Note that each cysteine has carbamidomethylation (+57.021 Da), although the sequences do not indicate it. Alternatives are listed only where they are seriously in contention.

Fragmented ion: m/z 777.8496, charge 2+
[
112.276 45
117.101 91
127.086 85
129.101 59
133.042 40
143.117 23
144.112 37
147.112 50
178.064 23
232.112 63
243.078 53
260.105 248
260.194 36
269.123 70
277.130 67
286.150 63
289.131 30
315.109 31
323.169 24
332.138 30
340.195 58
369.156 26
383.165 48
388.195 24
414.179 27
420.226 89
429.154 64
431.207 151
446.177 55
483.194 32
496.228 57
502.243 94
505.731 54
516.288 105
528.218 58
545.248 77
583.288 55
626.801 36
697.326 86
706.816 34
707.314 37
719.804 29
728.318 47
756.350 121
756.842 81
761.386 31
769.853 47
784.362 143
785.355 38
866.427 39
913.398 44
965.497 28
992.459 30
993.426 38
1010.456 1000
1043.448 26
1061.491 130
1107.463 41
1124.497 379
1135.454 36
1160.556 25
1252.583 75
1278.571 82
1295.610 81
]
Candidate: VCK(+43.01)NPESNYCLK
Probability: 0.90
Modifications: carbamylation on K3
Elemental formula: C64H103N19O22S2
Calculated monoisotopic mass: 1553.6966 Da
Precursor error: -7.7 ppm
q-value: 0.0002
Neutral mass: 1553.685 Da
Stretches of unproven order: none
Matched peaks: [(147.112, "y1 +K"), (260.194, "y2 +L"), (420.226, "y3 +C"), (583.288, "y4 +Y"), (697.326, "y5 +N"), (784.362, "y6 +S"), (913.398, "y7 +E"), (1010.456, "y8 +P"), (505.731, "y8++"), (1124.497, "y9 +N"), (1295.610, "y10 +K(+43.01)"), (728.318, "y11++ +C"), (260.105, "b2 +VC"), (431.207, "b3 +K(+43.01)"), (545.248, "b4 +N"), (129.101, "y1-H2O"), (993.426, "y8-NH3"), (1107.463, "y9-NH3"), (1278.571, "y10-NH3"), (719.804, "y11-NH3++"), (414.179, "b3-NH3"), (528.218, "b4-NH3"), (232.112, "a2"), (286.150, "internal K(+43.01)N"), (332.138, "internal CK(+43.01)"), (446.177, "internal CK(+43.01)N"), (133.042, "Imm-C(cam)")]

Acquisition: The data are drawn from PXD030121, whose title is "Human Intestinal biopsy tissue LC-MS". The sample is from Homo sapiens. Proteolytic enzyme: trypsin. Measured on Orbitrap Exploris 480 (HCD).